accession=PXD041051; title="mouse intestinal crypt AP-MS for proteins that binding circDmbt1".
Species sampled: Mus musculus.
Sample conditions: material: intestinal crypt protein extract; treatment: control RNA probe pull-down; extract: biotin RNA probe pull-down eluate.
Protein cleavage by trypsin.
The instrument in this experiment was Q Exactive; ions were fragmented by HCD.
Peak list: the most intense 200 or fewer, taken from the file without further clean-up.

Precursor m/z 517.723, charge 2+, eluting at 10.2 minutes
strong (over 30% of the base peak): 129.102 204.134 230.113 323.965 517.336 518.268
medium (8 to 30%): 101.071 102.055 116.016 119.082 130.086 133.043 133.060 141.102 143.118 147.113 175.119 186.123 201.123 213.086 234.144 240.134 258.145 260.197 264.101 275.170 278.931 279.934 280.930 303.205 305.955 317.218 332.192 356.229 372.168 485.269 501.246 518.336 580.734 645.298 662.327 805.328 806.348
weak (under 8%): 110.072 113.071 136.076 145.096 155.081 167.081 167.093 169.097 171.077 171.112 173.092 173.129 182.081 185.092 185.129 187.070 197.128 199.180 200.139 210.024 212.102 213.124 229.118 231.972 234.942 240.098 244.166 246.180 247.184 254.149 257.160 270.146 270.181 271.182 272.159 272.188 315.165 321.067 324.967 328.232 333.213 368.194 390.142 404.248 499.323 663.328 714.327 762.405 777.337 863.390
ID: KGAVEC(+57.02)C(+57.02)PN
Confidence in the match: near certain
Mods: carbamidomethylation on C6 and carbamidomethylation on C7 | Formula: C40H67N13O15S2 | Share of listed intensity explained: 22% | Bonds covered: 7 of 8 | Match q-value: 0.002 | From protein: DnaJ homolog subfamily A member 1 (Dnaja1, P63037) | Position in protein: 144-152 | Protein's organism: Mus musculus | Observed mass: 1033.431 Da | Order not fixed by the main ion series: K1-G2
Matched peaks: 102.055 = immonium E, 133.043 = immonium C(cam), 133.060 = y(1), 169.097 = b(2)-NH3, 186.123 = b(2), 212.102 = y(2)-H2O, 213.086 = y(2)-NH3, 230.113 = y(2), 240.134 = b(3)-NH3, 257.160 = b(3), 328.232 = a(4), 356.229 = b(4), 390.142 = y(3), 485.269 = b(5), 645.298 = b(6), 777.337 = a(7), 805.328 = b(7)